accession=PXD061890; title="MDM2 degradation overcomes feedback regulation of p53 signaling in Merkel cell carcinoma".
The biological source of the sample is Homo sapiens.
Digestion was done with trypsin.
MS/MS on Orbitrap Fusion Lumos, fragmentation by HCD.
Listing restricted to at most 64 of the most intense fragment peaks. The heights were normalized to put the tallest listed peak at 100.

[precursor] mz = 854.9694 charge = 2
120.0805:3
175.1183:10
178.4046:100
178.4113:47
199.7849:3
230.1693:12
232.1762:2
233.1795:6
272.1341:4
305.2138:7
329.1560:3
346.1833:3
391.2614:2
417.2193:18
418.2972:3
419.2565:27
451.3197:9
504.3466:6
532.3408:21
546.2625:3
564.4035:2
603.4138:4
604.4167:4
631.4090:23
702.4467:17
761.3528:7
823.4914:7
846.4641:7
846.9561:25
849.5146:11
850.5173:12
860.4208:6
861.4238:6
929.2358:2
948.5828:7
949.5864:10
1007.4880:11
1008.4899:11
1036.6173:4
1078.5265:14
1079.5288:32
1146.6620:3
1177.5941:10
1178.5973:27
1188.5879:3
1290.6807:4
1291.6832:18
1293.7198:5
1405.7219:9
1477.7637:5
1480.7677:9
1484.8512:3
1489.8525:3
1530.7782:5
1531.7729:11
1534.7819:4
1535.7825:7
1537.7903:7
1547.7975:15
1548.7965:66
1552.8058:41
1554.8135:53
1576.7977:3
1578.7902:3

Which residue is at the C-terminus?
Residue: arginine (R).

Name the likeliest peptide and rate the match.
[+304.2071]-NLVAFVSQEAGNR
Conf.: 99%

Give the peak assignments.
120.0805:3 immonium F
175.1183:10 y_1
178.4046:100 none
178.4113:47 none
199.7849:3 none
230.1693:12 none
232.1762:2 none
233.1795:6 none
272.1341:4 y_2-NH3
305.2138:7 tag ion
329.1560:3 y_3-NH3
346.1833:3 y_3
391.2614:2 a_1
417.2193:18 y_4
418.2972:3 none
419.2565:27 b_1
451.3197:9 none
504.3466:6 a_2
532.3408:21 b_2
546.2625:3 y_5
564.4035:2 none
603.4138:4 a_3
604.4167:4 none
631.4090:23 b_3
702.4467:17 b_4
761.3528:7 y_7
823.4914:7 none
846.4641:7 none
846.9561:25 none
849.5146:11 b_5
850.5173:12 b_5+i
860.4208:6 y_8
861.4238:6 none
929.2358:2 none
948.5828:7 b_6
949.5864:10 none
1007.4880:11 y_9
1008.4899:11 y_9+i
1036.6173:4 none
1078.5265:14 y_10
1079.5288:32 none
1146.6620:3 none
1177.5941:10 y_11
1178.5973:27 none
1188.5879:3 none
1290.6807:4 y_12
1291.6832:18 none
1293.7198:5 none
1405.7219:9 none
1477.7637:5 none
1480.7677:9 none
1484.8512:3 none
1489.8525:3 none
1530.7782:5 none
1531.7729:11 none
1534.7819:4 none
1535.7825:7 none
1537.7903:7 none
1547.7975:15 none
1548.7965:66 none
1552.8058:41 none
1554.8135:53 none
1576.7977:3 none
1578.7902:3 none

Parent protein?
Proteasome assembly chaperone 3 (PSMG3, Q9BT73), residues 81 to 93.

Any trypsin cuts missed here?
None present.